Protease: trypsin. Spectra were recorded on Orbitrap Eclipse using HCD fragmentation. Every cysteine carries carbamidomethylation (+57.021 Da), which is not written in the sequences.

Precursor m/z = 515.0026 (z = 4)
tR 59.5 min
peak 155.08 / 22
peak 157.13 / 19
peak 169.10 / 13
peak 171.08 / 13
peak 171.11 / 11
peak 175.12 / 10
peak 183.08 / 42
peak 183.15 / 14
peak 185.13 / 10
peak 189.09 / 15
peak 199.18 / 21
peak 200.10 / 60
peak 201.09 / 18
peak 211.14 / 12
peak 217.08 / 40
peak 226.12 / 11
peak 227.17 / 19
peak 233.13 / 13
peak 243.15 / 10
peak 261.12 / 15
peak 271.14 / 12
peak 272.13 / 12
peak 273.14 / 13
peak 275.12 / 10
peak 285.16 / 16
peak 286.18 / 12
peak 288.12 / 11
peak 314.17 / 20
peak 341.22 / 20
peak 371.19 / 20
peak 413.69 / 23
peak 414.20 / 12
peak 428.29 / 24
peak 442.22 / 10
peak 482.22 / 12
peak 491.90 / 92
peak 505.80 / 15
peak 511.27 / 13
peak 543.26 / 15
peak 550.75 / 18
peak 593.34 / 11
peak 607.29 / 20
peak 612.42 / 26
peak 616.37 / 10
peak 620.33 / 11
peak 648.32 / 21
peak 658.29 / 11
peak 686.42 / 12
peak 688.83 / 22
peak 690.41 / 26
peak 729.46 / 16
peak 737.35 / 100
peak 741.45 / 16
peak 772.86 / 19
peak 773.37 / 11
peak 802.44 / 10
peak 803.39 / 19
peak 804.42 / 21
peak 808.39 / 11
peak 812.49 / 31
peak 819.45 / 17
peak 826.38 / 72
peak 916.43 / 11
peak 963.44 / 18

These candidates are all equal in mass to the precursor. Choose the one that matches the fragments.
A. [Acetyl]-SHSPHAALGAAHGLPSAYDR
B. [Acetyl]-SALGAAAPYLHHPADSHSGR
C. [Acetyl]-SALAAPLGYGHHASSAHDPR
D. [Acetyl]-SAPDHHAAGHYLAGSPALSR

B fits best. Matched fragment ions of the b and y series: 1 for A, 18 for B, 3 for C and 2 for D.

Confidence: 99%
Peak annotations: 737.35 is y13²⁺ | 491.90 is y13³⁺ | 826.38 is y8 | 200.10 is internal GAA | 183.08 is b2-H2O | 413.69 is y8²⁺ | 688.83 is y12²⁺ | 314.17 is b3 | 607.29 is y11²⁺ | 371.19 is b4 | 157.13 is internal AL-CO | 772.86 is y14²⁺ | 201.09 is b2 | 963.44 is y9 | 550.75 is y10²⁺ | 261.12 is internal PY | 543.26 is y5 | 169.10 is internal AP | 233.13 is internal PY-CO | 511.27 is internal PYLH | 271.14 is internal GAAA | 272.13 is y5²⁺ | 286.18 is a3 | 482.22 is y9²⁺ | 171.11 is internal LG | 808.39 is y15²⁺ | 658.29 is y6 | 175.12 is y1 | 275.12 is internal HH | 185.13 is internal AL
Another precursor seems to contribute: TDAEALPALK (2+), giving 217.08 is b2 | 288.12 is b3 | 428.29 is y4 | 741.45 is y7 | 812.49 is y8